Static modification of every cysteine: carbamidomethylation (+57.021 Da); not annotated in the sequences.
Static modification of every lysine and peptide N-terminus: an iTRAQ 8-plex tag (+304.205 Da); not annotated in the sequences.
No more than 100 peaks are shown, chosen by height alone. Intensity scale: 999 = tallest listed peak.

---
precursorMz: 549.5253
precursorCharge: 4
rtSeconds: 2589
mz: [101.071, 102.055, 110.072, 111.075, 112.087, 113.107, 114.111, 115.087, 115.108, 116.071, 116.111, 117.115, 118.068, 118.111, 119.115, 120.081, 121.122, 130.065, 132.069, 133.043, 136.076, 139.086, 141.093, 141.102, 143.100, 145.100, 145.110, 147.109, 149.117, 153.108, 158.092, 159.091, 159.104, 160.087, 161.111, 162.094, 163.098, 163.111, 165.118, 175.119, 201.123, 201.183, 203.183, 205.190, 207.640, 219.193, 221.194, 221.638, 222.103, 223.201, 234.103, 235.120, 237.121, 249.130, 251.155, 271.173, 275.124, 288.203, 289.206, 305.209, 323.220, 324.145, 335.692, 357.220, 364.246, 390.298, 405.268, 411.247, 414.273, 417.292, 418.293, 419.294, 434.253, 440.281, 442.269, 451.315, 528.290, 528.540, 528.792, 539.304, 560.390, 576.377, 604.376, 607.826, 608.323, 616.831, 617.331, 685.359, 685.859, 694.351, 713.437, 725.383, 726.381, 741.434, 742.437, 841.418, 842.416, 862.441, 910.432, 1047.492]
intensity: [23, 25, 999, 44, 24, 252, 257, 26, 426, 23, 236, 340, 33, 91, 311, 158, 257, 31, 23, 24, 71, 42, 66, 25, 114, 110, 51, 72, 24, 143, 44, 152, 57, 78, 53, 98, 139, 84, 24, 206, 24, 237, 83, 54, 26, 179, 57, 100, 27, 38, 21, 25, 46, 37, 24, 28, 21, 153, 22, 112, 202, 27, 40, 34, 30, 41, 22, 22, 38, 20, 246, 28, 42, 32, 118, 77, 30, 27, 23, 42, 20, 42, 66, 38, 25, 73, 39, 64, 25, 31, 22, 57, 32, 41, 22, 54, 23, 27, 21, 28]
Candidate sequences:
  HVEMTSLCAHWQVHR [95%]
Modifications: only the fixed ones; Chemical formula: C88[13C]7H147N30[15N]O25S2; Intensity explained: 51%; Backbone bonds with an ion: 8 of 14; Observed mass: 2194.072 Da; Order taken from the database: M4-A9, V13-H14
Interpreted peaks: immonium Q 101.071, immonium E 102.055, immonium H 110.072, immonium H M+1 111.075, immonium R-NH3 112.087, tag reporter 113.107, tag reporter 114.111, tag reporter 115.108, tag reporter 116.111, tag reporter 117.115, tag reporter 118.111, tag reporter 119.115, tag reporter 121.122, immonium C(cam) 133.043, y1-NH3 158.092, immonium W 159.091, y1 175.119, b1²⁺ 221.638, b2²⁺ 271.173, tag ion 305.209, b3²⁺ 335.692, y3 411.247, a1 414.273, b1 442.269, y4 539.304, y5 725.383, y5 M+1 726.381, y6 862.441

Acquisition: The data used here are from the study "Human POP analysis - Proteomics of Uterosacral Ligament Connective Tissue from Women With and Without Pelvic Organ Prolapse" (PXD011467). Source organism: Homo sapiens. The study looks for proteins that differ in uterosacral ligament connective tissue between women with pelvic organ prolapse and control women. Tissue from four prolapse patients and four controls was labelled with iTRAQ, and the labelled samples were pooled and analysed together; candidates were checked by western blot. Conditions of this sample: material: uterosacral ligament connective tissue. The digesting enzyme was trypsin. Mass spectrometer used: Q Exactive.